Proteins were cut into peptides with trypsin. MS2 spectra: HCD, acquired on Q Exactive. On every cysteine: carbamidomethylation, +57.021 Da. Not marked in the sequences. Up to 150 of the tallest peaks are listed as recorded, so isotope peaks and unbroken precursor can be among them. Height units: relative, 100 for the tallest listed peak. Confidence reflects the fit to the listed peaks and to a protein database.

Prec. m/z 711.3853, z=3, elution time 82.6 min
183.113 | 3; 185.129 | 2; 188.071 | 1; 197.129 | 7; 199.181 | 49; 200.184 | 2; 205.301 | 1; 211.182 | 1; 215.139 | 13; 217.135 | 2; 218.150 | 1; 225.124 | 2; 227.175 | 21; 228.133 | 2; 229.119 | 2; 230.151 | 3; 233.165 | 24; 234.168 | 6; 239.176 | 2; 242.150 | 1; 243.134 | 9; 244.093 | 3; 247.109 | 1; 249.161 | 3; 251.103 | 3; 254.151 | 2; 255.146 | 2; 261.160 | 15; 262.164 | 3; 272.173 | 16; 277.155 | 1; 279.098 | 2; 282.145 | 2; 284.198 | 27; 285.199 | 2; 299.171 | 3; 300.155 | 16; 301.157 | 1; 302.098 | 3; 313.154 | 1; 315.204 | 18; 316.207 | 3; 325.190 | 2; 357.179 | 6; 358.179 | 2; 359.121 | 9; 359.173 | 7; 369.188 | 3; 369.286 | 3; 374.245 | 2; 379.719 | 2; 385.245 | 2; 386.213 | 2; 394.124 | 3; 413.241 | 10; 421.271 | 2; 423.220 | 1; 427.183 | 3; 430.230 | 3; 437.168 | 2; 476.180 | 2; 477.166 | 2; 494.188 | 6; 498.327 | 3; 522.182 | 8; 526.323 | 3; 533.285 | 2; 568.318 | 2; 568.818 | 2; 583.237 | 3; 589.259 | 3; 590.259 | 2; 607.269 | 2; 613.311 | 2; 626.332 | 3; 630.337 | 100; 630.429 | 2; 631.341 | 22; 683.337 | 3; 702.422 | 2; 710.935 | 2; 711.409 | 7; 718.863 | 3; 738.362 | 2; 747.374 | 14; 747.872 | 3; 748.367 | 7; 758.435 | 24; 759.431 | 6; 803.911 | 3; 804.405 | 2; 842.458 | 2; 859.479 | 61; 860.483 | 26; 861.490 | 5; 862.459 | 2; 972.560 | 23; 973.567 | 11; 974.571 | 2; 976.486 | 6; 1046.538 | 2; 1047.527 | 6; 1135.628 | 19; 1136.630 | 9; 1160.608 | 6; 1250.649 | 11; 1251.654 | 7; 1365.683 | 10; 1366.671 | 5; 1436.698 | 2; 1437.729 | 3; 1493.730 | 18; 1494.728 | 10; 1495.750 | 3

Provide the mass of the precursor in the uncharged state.
Neutral mass: 2131.134 Da; formula: (m/z − 1.00728) × 3.

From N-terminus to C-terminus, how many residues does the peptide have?
19 residues.

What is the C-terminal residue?
Residue: arginine (R).

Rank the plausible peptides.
{"ILGLEIGADDYITKPFNPR": 0.99}

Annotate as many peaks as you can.
197.129: int IT-H2O, 199.181: a2, 200.184: a2 M+1, 215.139: int IT, 225.124: int LE-H2O, 227.175: b2, 230.151: int TK, 242.150: int IGA, 243.134: int LE, 244.093: int GAD, 249.161: int YI-CO, 251.103: int DY-CO, 255.146: y2-NH3, 272.173: y2, 277.155: int YI, 279.098: int DY, 282.145: int GLE-H2O, 284.198: b3, 285.199: b3 M+1, 300.155: int GLE, 301.157: int GLE M+1, 302.098: int ADD, 357.179: int IGAD, 358.179: int IGAD M+1, 359.121: int GADD, 359.173: int PFN, 369.188: y3-NH3, 379.719: y6 2+, 386.213: y3, 394.124: int DDY, 413.241: int LGLE, 498.327: a5, 526.323: b5, 533.285: y4, 568.318: y9 2+, 568.818: y9 2+ M+1, 613.311: y5-NH3, 630.337: y5, 631.341: y5 M+1, 683.337: y11 2+, 718.863: y12 2+, 738.362: y13-H2O 2+, 747.374: y13 2+, 747.872: y13 2+ M+1, 758.435: y6, 803.911: y14 2+, 842.458: y7-NH3, 859.479: y7, 860.483: y7 M+1, 861.490: y7 M+2, 972.560: y8, 973.567: y8 M+1, 974.571: y8 M+2, 1135.628: y9, 1136.630: y9 M+1, 1250.649: y10, 1251.654: y10 M+1, 1365.683: y11, 1493.730: y13, 1494.728: y13 M+1
Apparently also in the isolation window: FLLANLNGFDPAK/2 at m/z 710.39, with 218.150: y2, 261.160: b2, 315.204: y3, 374.245: b3, 430.230: y4, 748.367: y7